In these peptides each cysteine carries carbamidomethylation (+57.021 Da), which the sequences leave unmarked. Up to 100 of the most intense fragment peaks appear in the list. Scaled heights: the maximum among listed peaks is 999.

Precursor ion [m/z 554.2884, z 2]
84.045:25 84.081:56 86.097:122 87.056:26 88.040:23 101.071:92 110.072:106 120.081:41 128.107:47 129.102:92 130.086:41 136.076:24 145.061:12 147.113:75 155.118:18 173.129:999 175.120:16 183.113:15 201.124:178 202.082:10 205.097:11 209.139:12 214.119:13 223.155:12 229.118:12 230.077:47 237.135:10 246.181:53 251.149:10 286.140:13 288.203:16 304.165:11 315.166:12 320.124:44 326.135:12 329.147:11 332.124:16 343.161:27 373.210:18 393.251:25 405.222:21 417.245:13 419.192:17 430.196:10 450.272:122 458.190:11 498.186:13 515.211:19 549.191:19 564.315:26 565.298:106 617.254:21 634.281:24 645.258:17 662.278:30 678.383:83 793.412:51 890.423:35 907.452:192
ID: TVNDIDGFVK (prob. 0.99)
Molecular formula: C49H78N12O17 | Cleavages seen: 8 of 9 | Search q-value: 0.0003 | Measured neutral mass: 1106.562 Da
Assignments:
173.129: a(2)
907.452: y(8)
201.124: b(2)
450.272: y(4)
86.097: Imm-L/I
565.298: y(5)
129.102: y(1)-H2O
678.383: y(6)
147.113: y(1)
84.081: Imm-K-NH3
246.181: y(2)
793.412: y(7)
230.077: internal ND
320.124: internal DGF
130.086: y(1)-NH3
120.081: Imm-F
890.423: y(8)-NH3
343.161: internal NDI
87.056: Imm-N
393.251: y(3)
88.040: Imm-D
419.192: internal DGFV
183.113: b(2)-H2O
286.140: internal IDG
214.119: internal VN
229.118: internal DI
315.166: b(3)
304.165: internal GFV
458.190: internal NDID
205.097: internal GF
329.147: internal VND
202.082: internal ND-CO
430.196: b(4)

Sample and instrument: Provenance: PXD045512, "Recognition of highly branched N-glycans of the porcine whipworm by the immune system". The origin of the sample is Trichuris suis. The enzyme used for digestion was trypsin. Spectra were acquired on Q Exactive.